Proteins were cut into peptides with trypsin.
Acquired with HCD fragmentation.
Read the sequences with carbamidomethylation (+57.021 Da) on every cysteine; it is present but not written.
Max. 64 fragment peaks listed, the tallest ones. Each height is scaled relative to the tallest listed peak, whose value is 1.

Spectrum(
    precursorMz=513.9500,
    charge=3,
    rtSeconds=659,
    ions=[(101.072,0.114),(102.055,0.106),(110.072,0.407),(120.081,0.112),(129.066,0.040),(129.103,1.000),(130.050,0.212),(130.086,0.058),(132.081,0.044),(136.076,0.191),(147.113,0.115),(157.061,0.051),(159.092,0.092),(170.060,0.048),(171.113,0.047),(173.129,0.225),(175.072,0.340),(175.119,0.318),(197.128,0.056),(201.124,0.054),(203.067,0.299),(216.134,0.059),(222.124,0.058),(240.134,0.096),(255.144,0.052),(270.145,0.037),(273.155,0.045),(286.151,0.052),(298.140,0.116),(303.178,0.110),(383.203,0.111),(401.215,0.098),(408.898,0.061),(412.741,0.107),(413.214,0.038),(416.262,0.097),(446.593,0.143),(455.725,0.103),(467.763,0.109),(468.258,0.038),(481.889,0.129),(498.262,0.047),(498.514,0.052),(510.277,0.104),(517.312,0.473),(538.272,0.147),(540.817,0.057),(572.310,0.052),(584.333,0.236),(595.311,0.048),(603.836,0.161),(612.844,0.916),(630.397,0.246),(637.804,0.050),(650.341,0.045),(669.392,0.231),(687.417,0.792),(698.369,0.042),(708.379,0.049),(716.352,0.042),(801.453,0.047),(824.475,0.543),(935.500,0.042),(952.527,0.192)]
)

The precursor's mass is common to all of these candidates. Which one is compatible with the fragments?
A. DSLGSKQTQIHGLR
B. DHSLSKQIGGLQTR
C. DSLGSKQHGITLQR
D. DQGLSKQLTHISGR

Final answer: C, DSLGSKQHGITLQR. Totals of matched b and y ions: 10 for A, 2 for B, 16 for C and 1 for D.

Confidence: good, 90%
Fragment ions:
imm(Q): 101.072
imm(H): 110.072
internal LG: 171.113
internal SL-CO: 173.129
a2: 175.072
y1: 175.119
internal SL: 201.124
b2: 203.067
internal SK: 216.134
internal GSK-H2O: 255.144
internal GSK: 273.155
y2-NH3: 286.151
b3-H2O: 298.140
y2: 303.178
internal GSKQ: 401.215
y11(3+): 408.898
y7(2+): 412.741
y3: 416.262
y12(3+): 446.593
b9(2+): 455.725
y8-H2O(2+): 467.763
y8-NH3(2+): 468.258
y4: 517.312
y9(2+): 540.817
y10(2+): 584.333
y11-H2O(2+): 603.836
y11(2+): 612.844
y5: 630.397
y12(2+): 669.392
y6: 687.417
b7: 716.352
y7: 824.475
y8-NH3: 935.500
y8: 952.527